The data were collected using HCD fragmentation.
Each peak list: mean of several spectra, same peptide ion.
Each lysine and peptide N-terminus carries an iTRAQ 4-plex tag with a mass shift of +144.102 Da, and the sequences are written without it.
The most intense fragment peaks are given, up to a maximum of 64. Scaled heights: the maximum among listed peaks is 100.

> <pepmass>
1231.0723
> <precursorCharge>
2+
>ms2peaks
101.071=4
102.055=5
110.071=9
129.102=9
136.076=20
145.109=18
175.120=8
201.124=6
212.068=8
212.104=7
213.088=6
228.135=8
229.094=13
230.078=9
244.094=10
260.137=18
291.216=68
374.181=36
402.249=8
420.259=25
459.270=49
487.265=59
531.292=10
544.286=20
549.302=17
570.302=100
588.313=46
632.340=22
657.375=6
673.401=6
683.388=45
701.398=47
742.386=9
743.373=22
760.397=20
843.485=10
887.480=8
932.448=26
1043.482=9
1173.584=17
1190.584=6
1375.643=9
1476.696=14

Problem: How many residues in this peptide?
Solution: Residues: 18.

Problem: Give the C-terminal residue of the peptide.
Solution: K (lysine).

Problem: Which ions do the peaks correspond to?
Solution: 291.216 = y_1 +K, 420.259 = y_2 +E, 549.302 = y_3 +E, 260.137 = b_1 +D, 374.181 = b_2 +N, 487.265 = b_3 +L, 588.313 = b_4 +T, 701.398 = b_5 +L, 887.480 = b_6 +W, 1190.584 = b_9 +TSD, 402.249 = y_2-H2O, 531.292 = y_3-H2O, 632.340 = y_4-H3PO4, 760.397 = y_5-H3PO4, 932.448 = y_7-H3PO4, 1375.643 = y_11-H3PO4, 1476.696 = y_12-H3PO4, 570.302 = b_4-H2O, 683.388 = b_5-H2O, 459.270 = a_3, 673.401 = a_5, 228.135 = NL internal, 244.094 = DQ internal, 101.071 = Q immonium, 102.055 = E immonium, 145.109 = tag ion

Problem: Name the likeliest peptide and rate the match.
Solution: {"DNLTLWTSDLQGDQT[Phospho]EEK": "99%"}

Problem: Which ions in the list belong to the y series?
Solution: y1, y2 and y3.